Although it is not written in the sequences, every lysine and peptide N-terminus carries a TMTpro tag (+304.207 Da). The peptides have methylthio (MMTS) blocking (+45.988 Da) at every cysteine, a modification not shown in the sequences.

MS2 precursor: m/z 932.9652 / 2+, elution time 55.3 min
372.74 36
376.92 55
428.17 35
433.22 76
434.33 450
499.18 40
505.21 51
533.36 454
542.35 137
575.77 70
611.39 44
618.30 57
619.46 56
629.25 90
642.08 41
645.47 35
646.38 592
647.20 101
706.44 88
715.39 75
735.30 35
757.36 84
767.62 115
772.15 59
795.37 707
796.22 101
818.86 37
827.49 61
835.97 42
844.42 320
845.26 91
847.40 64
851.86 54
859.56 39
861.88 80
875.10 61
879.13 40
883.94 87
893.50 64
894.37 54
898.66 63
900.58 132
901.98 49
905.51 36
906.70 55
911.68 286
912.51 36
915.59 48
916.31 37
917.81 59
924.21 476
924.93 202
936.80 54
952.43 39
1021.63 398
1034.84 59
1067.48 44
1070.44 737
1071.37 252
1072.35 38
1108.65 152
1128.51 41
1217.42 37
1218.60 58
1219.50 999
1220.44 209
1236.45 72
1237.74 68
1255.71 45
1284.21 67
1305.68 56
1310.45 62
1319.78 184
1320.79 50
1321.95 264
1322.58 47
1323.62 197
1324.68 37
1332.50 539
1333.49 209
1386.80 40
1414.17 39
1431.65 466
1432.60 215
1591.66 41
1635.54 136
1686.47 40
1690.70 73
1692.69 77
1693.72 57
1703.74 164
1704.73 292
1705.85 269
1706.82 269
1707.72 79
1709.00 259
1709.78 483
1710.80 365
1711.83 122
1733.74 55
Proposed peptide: EVLCPESQSPNGVR (confidence 0.99)
Mods: only the fixed ones; Elemental formula: C71[13C]7H130N20[15N]2O26S2; Calculated monoisotopic mass: 1863.9144 Da; Mass error: +0.8 ppm; Bonds covered: 10 of 13; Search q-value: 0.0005; Taxon: Homo sapiens; Neutral mass: 1863.916 Da; Order taken from the database: P5-E6, P10-G12
Ion assignments:
  542.35 y5
  629.25 y6
  757.36 y7
  844.42 y8
  1070.44 y10
  1219.50 y11
  1332.50 y12
  1431.65 y13
  434.33 b1
  533.36 b2
  646.38 b3
  795.37 b4
  1021.63 b6
  1108.65 b7
  1236.45 b8
  1323.62 b9
  1591.66 b12
  1690.70 b13
  428.17 y4-NH3
  611.39 y6-H2O
  1218.60 b8-H2O
  1305.68 b9-H2O
  505.21 a2
  618.30 a3
  924.21 precursor-H2O^2
  924.93 precursor-NH3^2
  647.20 b3+i
  796.22 b4+i
  845.26 y8+i
  1071.37 y10+i
  1220.44 y11+i
  1324.68 b9+i
  1333.49 y12+i
  1432.60 y13+i

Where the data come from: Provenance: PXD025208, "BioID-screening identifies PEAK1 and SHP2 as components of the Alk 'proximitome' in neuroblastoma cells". The origin of the sample is Homo sapiens. Proteins were subjected to digestion with trypsin. The fragmentation method was CID, and the measurements were made on Orbitrap Fusion Lumos. MS2 resolution: low (0.5 m/z tolerance).